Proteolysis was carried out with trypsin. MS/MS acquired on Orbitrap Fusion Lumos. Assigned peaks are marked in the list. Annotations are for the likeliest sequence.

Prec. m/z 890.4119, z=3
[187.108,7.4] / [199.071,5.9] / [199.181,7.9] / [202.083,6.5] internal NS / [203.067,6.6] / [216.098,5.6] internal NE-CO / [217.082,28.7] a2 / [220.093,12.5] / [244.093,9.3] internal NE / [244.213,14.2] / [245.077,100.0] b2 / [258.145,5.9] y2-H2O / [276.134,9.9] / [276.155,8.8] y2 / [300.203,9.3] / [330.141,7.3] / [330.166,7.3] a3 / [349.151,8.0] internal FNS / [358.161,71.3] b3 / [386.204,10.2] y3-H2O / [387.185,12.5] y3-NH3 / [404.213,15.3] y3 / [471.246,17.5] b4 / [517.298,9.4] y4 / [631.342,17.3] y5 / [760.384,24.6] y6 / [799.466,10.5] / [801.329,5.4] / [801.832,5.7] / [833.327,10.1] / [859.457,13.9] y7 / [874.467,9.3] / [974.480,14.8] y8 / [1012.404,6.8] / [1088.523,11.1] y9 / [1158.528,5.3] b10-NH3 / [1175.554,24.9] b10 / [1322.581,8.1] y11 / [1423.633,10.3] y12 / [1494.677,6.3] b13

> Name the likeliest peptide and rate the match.
DEIIFNSLNEATM(ox)SNDVENIQEK [0.99]

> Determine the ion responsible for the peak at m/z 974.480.
At m/z 974.480: y8, corresponding to the last 8 residues (DVENIQEK), charge 1+.

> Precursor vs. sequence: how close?
Calc. m/z 890.4131, error -1.3 ppm.